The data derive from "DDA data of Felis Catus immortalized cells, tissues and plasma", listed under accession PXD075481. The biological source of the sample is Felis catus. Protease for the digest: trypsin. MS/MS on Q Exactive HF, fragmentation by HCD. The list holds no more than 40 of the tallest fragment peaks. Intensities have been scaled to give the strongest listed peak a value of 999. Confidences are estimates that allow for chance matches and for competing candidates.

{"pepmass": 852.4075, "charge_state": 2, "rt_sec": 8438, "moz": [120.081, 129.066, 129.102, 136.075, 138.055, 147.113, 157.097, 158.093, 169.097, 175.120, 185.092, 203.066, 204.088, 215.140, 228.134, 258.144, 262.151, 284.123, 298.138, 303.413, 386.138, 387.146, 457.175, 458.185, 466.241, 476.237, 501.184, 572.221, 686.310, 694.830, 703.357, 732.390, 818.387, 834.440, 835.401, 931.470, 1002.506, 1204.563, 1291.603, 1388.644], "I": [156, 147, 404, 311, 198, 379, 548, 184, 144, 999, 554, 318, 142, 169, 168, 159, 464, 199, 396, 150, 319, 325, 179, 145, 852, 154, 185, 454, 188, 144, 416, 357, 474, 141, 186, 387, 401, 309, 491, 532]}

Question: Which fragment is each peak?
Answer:
129.102 → y1-18
147.113 → y1
157.097 → internal-PS-28
185.092 → internal-PS
203.066 → b2
228.134 → internal-LN
258.144 → y2-18
298.138 → b3-18
458.185 → internal-PSSDA
466.241 → y8^2
476.237 → y4
686.310 → y13-17^2
694.830 → y13^2
703.357 → y6
818.387 → y7
931.470 → y8
1002.506 → y9
1204.563 → y11
1291.603 → y12
1388.644 → y13

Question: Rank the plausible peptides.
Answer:
* DSLPSSDALDLNAEEK - confident, 99%

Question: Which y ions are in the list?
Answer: y1, y4, y6, y7, y8, y9, y11, y12 and y13.

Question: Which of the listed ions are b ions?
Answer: b2.

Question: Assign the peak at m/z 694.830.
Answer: Assignment for m/z 694.830: y13^2, i.e. the last 13 residues (PSSDALDLNAEEK), charge 2+.

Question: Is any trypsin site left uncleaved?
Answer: None were missed.